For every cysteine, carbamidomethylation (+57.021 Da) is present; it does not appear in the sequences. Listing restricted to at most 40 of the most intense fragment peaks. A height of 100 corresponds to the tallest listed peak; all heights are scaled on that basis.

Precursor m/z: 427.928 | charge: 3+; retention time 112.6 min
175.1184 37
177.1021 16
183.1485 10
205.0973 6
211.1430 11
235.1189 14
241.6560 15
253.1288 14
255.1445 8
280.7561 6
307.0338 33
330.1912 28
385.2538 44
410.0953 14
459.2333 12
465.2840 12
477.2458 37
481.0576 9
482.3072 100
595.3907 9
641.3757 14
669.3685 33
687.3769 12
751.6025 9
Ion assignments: y1 at 175.1184, int. PI-CO at 183.1485, int. PI at 211.1430, b2 at 235.1189, y4++ at 241.6560, b3-H2O at 330.1912, y3 at 385.2538, b4-H2O at 459.2333, y4-NH3 at 465.2840, b4 at 477.2458, y4 at 482.3072, y5 at 595.3907, b6-H2O at 669.3685, b6 at 687.3769
Top hit: HPIEPIIPPLR 0.99
Theoretical neutral mass: 1280.7605 Da; Intensity explained: 74%; Backbone bonds with an ion: 6 of 10; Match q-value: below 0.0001; Protein's organism: Pseudomonas aeruginosa; Residues whose order the peaks leave open: H1-P2, I3-E4, P5-I6, P9-L10

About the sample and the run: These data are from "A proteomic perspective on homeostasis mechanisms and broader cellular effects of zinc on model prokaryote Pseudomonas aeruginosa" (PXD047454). Sample source (organism): Pseudomonas aeruginosa PAO1. Proteolysis: trypsin. The peptides were measured on Q Exactive.